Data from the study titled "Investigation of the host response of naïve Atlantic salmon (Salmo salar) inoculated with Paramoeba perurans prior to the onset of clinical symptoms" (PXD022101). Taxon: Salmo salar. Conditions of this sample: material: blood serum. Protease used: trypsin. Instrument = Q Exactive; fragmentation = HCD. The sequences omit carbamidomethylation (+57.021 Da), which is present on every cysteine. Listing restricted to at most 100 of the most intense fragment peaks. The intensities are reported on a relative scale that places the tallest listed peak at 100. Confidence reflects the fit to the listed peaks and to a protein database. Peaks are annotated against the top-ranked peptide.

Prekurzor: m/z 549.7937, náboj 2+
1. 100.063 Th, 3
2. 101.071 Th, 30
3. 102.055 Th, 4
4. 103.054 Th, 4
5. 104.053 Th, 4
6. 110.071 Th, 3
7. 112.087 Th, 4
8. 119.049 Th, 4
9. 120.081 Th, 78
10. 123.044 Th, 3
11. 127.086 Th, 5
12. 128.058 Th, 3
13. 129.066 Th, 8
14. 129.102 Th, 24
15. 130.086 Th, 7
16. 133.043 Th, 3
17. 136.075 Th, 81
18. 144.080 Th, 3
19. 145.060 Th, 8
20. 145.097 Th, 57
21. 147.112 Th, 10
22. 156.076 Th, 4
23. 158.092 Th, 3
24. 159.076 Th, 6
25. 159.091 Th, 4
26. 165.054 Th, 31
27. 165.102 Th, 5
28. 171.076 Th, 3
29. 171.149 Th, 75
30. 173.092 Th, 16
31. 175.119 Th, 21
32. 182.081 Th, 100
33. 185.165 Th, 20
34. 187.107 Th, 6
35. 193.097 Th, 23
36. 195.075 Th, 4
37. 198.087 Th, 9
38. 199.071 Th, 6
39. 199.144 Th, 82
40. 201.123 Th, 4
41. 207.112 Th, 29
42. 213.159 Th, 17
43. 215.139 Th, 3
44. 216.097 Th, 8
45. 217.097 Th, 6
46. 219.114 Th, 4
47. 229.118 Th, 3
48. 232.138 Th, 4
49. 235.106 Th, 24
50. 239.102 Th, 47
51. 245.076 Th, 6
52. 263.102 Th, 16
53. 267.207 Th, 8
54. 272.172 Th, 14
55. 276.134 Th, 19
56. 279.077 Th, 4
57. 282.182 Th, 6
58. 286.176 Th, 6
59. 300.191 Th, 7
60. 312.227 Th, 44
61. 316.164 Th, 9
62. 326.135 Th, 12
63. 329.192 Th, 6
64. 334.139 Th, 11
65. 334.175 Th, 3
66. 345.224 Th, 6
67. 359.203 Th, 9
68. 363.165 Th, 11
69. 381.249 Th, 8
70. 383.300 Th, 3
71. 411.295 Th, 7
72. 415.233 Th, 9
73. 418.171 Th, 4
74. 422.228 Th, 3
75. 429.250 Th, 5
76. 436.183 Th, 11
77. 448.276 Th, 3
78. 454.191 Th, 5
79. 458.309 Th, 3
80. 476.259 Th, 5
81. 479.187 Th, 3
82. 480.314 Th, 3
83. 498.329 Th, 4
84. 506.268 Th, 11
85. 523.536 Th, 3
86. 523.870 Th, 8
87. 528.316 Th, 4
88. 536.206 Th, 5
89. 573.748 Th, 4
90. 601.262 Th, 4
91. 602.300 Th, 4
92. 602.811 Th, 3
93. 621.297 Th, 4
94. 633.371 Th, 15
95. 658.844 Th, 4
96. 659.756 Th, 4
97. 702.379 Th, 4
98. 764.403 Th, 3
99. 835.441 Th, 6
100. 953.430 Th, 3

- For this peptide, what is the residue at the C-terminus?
  It is tyrosine (Y).

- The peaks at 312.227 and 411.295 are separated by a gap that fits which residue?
  It works out to 99.068, which fits valine (V) (residue mass 99.068).

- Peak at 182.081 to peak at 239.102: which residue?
  Gap of 57.021 observed, consistent with residue mass 57.021 for glycine (G).

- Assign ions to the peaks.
  182.08: y1 +Y | 239.10: y2 +G | 326.14: y3 +S | 454.19: y4 +Q | 601.26: y5 +F | 199.14: b2 +VV | 312.23: b3 +L | 411.30: b4 +V | 498.33: b5 +S | 436.18: y4-18 | 480.31: b5-18 | 171.15: a2 | 383.30: a4 | 145.06: SG internal | 185.17: VL-28 internal | 187.11: VS internal | 198.09: QS-18 internal | 207.11: SF-28 internal | 213.16: VL internal | 216.10: QS internal | 217.10: SF-18 internal | 235.11: SF internal | 276.13: FQ internal | 282.18: LVS-18 internal | 300.19: LVS internal | 316.16: VSF-18 internal | 334.18: VSF internal | 363.17: SFQ internal | 101.07: imm Q | 120.08: imm F | 136.08: imm Y

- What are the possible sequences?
  VVLVSFQSGY - 0.99

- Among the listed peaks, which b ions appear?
  b2, b3, b4 and b5.